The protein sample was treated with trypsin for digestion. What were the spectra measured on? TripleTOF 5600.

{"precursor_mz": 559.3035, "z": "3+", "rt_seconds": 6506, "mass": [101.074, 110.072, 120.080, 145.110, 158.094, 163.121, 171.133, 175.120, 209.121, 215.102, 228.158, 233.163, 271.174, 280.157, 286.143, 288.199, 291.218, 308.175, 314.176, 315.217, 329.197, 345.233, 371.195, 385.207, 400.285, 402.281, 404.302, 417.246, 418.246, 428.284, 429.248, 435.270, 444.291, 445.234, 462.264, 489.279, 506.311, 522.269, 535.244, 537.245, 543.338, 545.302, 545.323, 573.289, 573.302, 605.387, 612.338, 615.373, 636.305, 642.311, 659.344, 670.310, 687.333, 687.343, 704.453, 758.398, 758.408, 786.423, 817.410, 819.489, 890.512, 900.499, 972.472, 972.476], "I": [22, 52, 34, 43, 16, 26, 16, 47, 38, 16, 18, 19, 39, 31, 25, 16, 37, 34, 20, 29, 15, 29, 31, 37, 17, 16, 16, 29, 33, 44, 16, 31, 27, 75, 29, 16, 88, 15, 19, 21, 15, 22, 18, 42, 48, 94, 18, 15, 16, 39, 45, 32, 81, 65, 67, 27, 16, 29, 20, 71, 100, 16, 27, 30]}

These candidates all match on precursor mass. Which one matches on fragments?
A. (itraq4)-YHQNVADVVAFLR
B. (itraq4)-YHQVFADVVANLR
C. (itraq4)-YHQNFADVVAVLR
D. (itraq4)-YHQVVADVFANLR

Select A ((itraq4)-YHQNVADVVAFLR). The matched b and y ions number 13 for A, 6 for B, 6 for C and 5 for D.

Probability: 99%
What each peak is: 110.072 = imm(H) | 120.080 = imm(F) | 145.110 = cleaved tag | 158.094 = y1-NH3 | 175.120 = y1 | 271.174 = y2-NH3 | 286.143 = internal-VAD | 288.199 = y2 | 308.175 = b1 | 417.246 = a2 | 418.246 = y3-NH3 | 435.270 = y3 | 445.234 = b2 | 489.279 = y4-NH3 | 506.311 = y4 | 545.302 = a3 | 573.289 = b3 | 605.387 = y5 | 659.344 = a4 | 670.310 = b4-NH3 | 687.333 = b4 | 704.453 = y6 | 819.489 = y7 | 890.512 = y8 | 972.472 = b7